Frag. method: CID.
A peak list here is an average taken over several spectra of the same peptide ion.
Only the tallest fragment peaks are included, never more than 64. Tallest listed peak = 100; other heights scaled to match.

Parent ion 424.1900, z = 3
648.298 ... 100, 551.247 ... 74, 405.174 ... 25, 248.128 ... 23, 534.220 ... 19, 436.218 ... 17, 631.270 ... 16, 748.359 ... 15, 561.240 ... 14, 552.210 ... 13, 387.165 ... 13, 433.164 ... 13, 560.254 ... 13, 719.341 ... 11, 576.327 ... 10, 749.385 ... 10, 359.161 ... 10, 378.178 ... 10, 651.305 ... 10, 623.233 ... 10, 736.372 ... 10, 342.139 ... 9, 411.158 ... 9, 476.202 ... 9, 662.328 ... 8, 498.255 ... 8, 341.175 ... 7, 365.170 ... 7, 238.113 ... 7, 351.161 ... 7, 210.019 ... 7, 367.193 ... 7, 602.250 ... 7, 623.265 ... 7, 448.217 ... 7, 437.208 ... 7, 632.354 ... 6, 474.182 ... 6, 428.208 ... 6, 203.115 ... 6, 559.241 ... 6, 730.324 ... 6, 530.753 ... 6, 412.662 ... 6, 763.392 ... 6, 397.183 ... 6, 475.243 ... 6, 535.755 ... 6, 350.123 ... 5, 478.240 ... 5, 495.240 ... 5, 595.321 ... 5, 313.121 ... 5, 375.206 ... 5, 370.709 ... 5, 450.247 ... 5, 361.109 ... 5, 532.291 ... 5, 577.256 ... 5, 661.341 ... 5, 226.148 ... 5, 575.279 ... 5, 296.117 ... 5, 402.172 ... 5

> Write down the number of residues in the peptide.
10 residues.

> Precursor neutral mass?
A neutral mass of 1269.548 Da follows from (m/z − 1.00728) × 3.

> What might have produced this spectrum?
{"M[Oxidation]KEM[Oxidation]APDNFR": "firm"}

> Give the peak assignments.
b3-64	341.175
y6-18(2+)	351.161
b3-18	387.165
b3	405.174
y3	436.218
y4-17	534.220
y4	551.247
b4	552.210
b5-64	559.241
b5	623.233
y5-17	631.270
y5	648.298
y6	719.341

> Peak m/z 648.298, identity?
The annotation at m/z 648.298 is y5, which stands for the last 5 residues (PDNFR), charge 1+.